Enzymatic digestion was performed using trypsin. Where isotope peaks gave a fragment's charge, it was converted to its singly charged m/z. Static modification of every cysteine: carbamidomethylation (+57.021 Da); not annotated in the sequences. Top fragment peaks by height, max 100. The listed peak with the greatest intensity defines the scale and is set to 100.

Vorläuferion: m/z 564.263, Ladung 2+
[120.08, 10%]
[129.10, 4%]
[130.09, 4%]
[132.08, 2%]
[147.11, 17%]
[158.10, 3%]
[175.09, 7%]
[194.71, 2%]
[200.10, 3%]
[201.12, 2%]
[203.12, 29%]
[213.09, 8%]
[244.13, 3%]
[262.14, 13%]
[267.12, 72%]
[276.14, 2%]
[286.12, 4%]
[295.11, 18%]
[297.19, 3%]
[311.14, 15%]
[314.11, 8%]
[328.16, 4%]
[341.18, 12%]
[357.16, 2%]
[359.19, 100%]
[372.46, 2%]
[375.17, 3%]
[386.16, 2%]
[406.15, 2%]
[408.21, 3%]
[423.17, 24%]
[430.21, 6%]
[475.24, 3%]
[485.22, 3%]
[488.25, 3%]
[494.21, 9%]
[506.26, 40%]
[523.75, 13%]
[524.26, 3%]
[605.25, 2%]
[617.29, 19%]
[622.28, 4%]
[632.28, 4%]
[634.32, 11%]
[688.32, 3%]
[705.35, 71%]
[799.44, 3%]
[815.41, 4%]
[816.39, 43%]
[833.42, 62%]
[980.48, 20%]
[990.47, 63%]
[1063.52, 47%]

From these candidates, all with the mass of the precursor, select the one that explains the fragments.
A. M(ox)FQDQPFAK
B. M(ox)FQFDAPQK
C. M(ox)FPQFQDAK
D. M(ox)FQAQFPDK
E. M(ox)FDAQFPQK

Answer: D (M(ox)FQAQFPDK). Matched ions (b and y): 6 for A, 6 for B, 4 for C, 12 for D and 4 for E.

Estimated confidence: near certain
Fragment assignments: 120.08: Imm-F, 129.10: y1-H2O, 130.09: y1-NH3, 147.11: y1, 200.10: int(QA), 213.09: int(PD), 244.13: y2-H2O, 262.14: y2, 267.12: a2, 276.14: int(FQ), 295.11: b2, 328.16: int(QAQ), 341.18: y3-H2O, 359.19: y3, 406.15: b3-NH3, 408.21: y7-H2O++, 423.17: b3, 488.25: y4-H2O, 494.21: b4, 506.26: y4, 605.25: b5-NH3, 617.29: y5-NH3, 622.28: b5, 634.32: y5, 688.32: y6-NH3, 705.35: y6, 815.41: y7-H2O, 816.39: y7-NH3, 833.42: y7, 980.48: y8